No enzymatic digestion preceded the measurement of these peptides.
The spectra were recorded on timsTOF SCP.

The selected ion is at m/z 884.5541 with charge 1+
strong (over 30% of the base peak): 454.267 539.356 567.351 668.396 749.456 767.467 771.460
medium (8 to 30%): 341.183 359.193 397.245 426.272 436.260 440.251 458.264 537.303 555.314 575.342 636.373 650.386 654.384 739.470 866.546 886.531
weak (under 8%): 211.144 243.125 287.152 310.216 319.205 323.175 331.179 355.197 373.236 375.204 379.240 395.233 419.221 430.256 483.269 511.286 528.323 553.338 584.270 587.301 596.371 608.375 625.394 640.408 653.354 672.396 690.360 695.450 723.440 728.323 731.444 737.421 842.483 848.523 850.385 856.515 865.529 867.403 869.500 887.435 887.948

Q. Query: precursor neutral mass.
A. 883.547 Da [(m/z − 1.00728) × 1].

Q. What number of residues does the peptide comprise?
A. The peptide has 9 residues.

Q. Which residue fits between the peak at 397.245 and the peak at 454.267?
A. Observed 57.022, residue mass 57.021, matched to glycine (G).

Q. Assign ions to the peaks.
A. 575.342: y6; 771.460: y8; 211.144: b2; 310.216: b3; 397.245: b4; 454.267: b5; 567.351: b6; 668.396: b7; 767.467: b8; 436.260: b5-H2O; 650.386: b7-H2O; 749.456: b8-H2O; 426.272: a5; 539.356: a6; 640.408: a7; 739.470: a8; 341.183: int. PVSG; 359.193: int. SGIT; 555.314: int. PVSGIT

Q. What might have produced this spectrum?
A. IPVSGITVV
Est. probability: 98%

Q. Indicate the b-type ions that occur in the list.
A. b2, b3, b4, b5, b6, b7 and b8.

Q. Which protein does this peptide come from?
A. Grainyhead-like protein 2 homolog (GRHL2, Q6ISB3), residues 150 to 158.

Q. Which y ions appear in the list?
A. y6 and y8.

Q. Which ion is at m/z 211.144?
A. The identity of the m/z 211.144 peak is b2: the first 2 residues (IP), charge 1+.